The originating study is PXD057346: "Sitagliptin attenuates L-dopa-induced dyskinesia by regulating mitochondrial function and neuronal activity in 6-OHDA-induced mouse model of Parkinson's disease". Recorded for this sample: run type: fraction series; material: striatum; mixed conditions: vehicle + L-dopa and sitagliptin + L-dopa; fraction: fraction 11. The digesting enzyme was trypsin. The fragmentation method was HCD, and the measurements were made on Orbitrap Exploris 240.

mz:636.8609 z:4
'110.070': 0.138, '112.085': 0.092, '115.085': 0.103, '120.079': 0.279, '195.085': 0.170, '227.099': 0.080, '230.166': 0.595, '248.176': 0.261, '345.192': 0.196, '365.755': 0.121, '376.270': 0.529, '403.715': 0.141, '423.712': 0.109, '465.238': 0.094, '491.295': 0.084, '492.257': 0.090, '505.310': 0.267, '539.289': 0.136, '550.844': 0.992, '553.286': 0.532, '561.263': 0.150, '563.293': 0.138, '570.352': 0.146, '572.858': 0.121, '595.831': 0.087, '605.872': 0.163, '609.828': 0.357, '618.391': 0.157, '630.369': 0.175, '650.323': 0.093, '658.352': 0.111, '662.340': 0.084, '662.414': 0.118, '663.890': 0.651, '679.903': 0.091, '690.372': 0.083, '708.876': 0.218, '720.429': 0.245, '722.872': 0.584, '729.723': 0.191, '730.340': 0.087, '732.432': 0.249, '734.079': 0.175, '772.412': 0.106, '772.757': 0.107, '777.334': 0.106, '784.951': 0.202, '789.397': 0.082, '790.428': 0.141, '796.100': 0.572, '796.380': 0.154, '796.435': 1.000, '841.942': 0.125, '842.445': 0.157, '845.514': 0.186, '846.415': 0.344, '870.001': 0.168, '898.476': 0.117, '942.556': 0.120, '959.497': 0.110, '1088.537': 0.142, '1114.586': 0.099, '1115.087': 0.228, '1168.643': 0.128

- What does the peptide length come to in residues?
  Number of residues: 18.

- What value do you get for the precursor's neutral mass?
  2543.414 Da, obtained as 4 × (m/z − 1.00728).

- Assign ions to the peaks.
  y1 +K(+229.16) 376.270
y2 +E 505.310
y3 +L 618.391
y4 +N 732.432
y5 +L 845.514
y7 2+ +VR 550.844
y9 2+ +PE 663.890
y10 2+ +I 720.429
y11 2+ +E 784.951
y13 2+ +GI 870.001
y17 3+ 734.079
b1 +(+229.16)-D 345.192
b2 +F 492.257
b3 +A 563.293
b4 +S 650.323
b5 2+ +R 403.715
b8 2+ +GIE 553.286
b9 2+ +I 609.828
b10 2+ +P 658.352
b11 2+ +E 722.872
b12 2+ +V 772.412
b5-NH3 789.397
b6-NH3 846.415
b6-NH3 2+ 423.712
b7-NH3 959.497
b8-NH3 1088.537
b13-NH3 2+ 841.942
b14-NH3 2+ 898.476
internal PE 227.099
imm(R-NH3) 112.085
imm(F) 120.079
intact tag 230.166
b13-NH3 2+ isotope 842.445

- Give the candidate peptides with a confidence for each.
  * (+229.16)-DFASRGIEIPEVRLNLEK(+229.16) [0.99]

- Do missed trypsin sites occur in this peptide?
  Yes: after R5 and R13 (2 in all).

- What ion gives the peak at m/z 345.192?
  m/z 345.192 represents b1, namely the first residue (D), charge 1+.

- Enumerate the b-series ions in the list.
  b1, b2, b3, b4, b5, b8, b9, b10, b11 and b12.

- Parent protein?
  Dihydrolipoyl dehydrogenase, mitochondrial (Dld, O08749), residues 105 to 122.